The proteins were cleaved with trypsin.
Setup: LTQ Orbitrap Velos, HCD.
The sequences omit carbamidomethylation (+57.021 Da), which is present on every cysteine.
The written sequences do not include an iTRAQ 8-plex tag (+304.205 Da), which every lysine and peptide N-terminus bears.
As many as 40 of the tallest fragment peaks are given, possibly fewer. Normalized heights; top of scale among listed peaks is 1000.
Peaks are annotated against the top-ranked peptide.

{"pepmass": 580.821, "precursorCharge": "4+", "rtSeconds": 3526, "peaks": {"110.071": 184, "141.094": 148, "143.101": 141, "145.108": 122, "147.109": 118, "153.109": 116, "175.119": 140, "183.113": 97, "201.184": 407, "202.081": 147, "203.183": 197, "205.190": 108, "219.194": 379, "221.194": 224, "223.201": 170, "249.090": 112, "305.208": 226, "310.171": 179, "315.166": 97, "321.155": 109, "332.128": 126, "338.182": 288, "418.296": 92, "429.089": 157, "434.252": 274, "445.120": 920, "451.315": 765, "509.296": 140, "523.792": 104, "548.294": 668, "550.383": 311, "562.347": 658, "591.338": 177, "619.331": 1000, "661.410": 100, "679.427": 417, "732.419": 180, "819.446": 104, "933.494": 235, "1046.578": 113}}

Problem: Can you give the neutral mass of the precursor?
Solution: 2319.255 Da; that is (m/z − 1.00728) times 4.

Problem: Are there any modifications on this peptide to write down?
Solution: Yes, the peptide is modified: oxidation on M10.

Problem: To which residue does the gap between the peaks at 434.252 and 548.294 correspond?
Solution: Between the peaks lies a gap of 114.042, matching asparagine (N), for which the residue mass is 114.043.

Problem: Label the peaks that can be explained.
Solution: b(3) at 619.33, y(1) at 451.32, b(2) at 548.29, y(3) at 679.43, y(2) at 550.38, b(1) at 434.25, b(6) at 933.49, cleaved tag at 305.21, b(4) at 732.42, a(3) at 591.34, int. SN at 202.08, b(7) at 1046.58, int. TM(ox) at 249.09, b(5) at 819.45, y(3)-H2O at 661.41, int. LSN at 315.17

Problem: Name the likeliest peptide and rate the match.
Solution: ENALSNLFTM(ox)TVEVK (99%)

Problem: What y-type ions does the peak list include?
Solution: y1, y2 and y3.

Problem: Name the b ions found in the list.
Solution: b1, b2, b3, b4, b5, b6 and b7.

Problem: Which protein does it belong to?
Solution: Transmembrane protein 87A (Predicted) (Tmem87a, A6HPI7, Rattus norvegicus), residues 236 to 250.

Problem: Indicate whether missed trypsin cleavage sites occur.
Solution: Missed sites: 0.